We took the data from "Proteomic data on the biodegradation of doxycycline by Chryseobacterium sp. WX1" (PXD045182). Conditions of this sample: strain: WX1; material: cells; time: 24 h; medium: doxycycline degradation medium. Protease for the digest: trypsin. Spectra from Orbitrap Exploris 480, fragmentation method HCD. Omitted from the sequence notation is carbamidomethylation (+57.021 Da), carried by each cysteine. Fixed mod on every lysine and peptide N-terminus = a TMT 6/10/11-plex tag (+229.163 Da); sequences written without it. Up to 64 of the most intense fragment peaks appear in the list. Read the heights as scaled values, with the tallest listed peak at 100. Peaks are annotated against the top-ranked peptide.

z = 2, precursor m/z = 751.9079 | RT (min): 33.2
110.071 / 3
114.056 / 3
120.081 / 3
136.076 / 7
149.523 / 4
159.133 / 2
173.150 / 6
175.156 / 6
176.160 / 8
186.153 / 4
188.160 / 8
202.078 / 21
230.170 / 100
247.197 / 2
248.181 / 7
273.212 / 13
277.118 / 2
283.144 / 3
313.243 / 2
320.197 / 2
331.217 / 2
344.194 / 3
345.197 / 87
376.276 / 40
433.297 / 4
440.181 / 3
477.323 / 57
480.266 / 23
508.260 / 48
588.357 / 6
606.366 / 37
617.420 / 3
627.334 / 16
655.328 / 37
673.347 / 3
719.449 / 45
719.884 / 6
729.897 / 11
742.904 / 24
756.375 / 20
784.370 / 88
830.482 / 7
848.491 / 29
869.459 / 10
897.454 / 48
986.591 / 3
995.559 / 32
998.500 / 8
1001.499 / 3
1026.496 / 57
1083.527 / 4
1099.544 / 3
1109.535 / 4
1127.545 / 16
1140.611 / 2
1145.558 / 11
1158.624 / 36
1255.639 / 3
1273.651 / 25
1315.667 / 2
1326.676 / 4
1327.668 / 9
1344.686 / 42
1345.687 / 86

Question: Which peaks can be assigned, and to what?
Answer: 376.28: y1, 477.32: y2, 606.37: y3, 719.45: y4, 848.49: y5, 995.56: y6, 1158.62: y7, 345.20: b1, 508.26: b2, 655.33: b3, 784.37: b4, 897.45: b5, 1026.50: b6, 1127.55: b7, 588.36: y3-H2O, 830.48: y5-H2O, 1140.61: y7-H2O, 1109.54: b7-H2O, 480.27: a2, 627.33: a3, 756.38: a4, 869.46: a5, 998.50: a6, 1099.54: a7, 742.90: precursor-H2O^2+, 277.12: internal FE, 440.18: internal YFE, 120.08: F immonium, 136.08: Y immonium, 230.17: intact tag

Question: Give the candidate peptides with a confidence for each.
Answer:
* DYFELETK - 99%

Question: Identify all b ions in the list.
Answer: b1, b2, b3, b4, b5, b6 and b7.

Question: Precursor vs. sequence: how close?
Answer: Against the calculated m/z of 751.9108, the error is -3.8 ppm.